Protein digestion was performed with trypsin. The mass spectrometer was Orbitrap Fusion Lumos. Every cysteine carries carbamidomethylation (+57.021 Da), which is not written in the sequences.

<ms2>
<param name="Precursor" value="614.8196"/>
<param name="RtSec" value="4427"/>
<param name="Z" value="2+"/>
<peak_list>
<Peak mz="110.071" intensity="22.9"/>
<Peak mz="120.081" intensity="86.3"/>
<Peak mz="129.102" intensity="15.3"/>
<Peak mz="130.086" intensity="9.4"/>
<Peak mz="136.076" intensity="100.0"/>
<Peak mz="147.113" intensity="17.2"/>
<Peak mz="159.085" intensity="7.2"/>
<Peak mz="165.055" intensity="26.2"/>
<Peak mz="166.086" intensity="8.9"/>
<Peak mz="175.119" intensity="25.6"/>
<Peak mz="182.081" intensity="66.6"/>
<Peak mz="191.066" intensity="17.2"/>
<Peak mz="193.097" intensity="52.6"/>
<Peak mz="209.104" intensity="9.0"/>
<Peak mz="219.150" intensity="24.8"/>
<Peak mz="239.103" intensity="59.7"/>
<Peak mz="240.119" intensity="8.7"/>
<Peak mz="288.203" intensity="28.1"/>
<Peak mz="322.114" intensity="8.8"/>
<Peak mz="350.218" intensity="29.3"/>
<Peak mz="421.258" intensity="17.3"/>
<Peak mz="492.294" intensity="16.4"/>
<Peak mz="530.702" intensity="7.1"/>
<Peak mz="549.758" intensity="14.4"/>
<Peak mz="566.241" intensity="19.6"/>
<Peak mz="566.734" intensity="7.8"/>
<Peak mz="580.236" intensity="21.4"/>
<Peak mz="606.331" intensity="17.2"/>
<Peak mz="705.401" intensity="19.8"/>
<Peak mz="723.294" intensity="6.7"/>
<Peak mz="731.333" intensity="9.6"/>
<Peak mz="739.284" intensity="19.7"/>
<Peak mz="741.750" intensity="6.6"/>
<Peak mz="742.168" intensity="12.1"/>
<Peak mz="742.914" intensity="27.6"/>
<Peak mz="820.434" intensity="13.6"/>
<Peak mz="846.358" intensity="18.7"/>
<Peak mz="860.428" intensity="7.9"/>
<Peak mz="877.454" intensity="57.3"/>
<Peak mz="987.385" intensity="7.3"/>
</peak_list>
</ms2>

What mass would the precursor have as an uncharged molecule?
1227.625 Da, calculated as (m/z − 1.00728) × 2.

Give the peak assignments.
182.08 y1+; 239.10 y2+; 350.22 b3+; 421.26 b4+; 492.29 b5+; 606.33 b6+; 705.40 b7+; 820.43 b8+; 877.45 b9+; 549.76 y11-NH3++; 860.43 b9-NH3+; 209.10 int HA; 110.07 imm(H); 136.08 imm(Y)

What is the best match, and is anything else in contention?
LVHAANVDGIGY, almost certain